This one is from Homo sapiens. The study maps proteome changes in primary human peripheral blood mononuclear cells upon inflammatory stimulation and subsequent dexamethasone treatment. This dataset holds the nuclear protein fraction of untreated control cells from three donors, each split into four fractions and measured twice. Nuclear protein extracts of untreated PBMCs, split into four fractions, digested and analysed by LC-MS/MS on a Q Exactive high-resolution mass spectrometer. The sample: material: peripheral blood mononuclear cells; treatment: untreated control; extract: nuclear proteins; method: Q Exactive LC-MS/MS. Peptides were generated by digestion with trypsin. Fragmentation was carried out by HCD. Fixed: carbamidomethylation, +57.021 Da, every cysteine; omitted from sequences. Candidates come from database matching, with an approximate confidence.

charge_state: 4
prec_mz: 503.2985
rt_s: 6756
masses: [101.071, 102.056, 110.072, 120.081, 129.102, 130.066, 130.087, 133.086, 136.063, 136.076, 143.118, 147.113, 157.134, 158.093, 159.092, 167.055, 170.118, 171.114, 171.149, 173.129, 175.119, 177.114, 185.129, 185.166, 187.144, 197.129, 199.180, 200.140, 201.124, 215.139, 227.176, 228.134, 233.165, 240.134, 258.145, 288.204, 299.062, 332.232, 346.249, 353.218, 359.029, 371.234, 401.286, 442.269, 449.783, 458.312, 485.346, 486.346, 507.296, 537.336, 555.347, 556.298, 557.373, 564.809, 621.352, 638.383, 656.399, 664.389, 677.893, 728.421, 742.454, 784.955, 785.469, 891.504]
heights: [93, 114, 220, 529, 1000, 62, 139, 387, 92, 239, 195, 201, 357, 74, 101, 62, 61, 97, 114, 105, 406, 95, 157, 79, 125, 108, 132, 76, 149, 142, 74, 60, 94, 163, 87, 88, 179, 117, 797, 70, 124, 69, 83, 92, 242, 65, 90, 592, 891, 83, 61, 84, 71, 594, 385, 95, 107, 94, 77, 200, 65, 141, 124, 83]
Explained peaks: 175.119 y1; 288.204 y2; 401.286 y3; 557.373 y5; 742.454 y7; 449.783 y8²⁺; 507.296 y9²⁺; 564.809 y10²⁺; 621.352 y11²⁺; 677.893 y12²⁺; 728.421 y13²⁺; 784.955 y14²⁺; 185.129 b2; 442.269 b4; 555.347 b5; 656.399 b6; 158.093 y1-NH3; 556.298 y10-NH3²⁺; 537.336 b5-H2O; 638.383 b6-H2O; 157.134 a2; 101.071 immonium Q; 102.056 immonium E
Proposed peptide: LAEKLTILN(deam)DRGQGVLIR
Confidence: 99%
Calculated monoisotopic mass: 2009.1633 Da
Mass error: +0.8 ppm
Share of listed intensity explained: 38%
Precursor neutral mass: 2009.165 Da
Residues the ladder does not order: L1-A2, E3-K4, G12-Q13, G14-V15